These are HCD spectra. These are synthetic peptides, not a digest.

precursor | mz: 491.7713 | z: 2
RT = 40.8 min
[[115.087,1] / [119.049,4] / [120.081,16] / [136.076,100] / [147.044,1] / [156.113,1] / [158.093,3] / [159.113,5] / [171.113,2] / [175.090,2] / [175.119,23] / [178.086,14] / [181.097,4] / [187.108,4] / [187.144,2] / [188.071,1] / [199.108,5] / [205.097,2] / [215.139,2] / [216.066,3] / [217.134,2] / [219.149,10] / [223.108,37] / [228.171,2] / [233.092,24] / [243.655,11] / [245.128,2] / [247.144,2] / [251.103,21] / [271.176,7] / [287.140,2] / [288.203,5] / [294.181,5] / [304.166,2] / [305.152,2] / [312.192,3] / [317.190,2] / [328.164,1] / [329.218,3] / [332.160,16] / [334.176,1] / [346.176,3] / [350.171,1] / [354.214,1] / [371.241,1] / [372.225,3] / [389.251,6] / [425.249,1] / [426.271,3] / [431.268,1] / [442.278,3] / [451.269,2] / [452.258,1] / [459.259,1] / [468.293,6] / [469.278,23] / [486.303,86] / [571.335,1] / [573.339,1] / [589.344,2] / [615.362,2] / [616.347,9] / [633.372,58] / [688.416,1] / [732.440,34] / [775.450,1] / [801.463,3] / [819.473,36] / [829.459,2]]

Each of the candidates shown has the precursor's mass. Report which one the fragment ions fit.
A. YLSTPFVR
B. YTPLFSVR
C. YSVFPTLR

Option: C; peptide: YSVFPTLR.

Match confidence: 99%
Peak annotations: y1 = 175.119 | y2 = 288.203 | y3 = 389.251 | y4 = 486.303 | y4^2 = 243.655 | y5 = 633.372 | y5^2 = 317.190 | y6 = 732.440 | y7 = 819.473 | b2 = 251.103 | b3 = 350.171 | y1-NH3 = 158.093 | y2-NH3 = 271.176 | y3-H2O = 371.241 | y3-NH3 = 372.225 | y4-H2O = 468.293 | y4-NH3 = 469.278 | y5-H2O = 615.362 | y5-NH3 = 616.347 | y7-H2O = 801.463 | b2-H2O = 233.092 | b3-H2O = 332.160 | a2 = 223.108 | int(SV-CO) = 159.113 | int(PT-CO) = 171.113 | int(PT-H2O) = 181.097 | int(SV) = 187.108 | int(TL-CO) = 187.144 | int(PT) = 199.108 | int(TL) = 215.139 | int(FP-CO) = 217.134 | int(VF-CO) = 219.149 | int(FP) = 245.128 | int(VF) = 247.144 | int(PTL-H2O) = 294.181 | int(PTL) = 312.192 | int(FPT-H2O) = 328.164 | int(SVF) = 334.176 | int(FPT) = 346.176 | int(FPTL) = 459.259 | imm(F) = 120.081 | imm(Y) = 136.076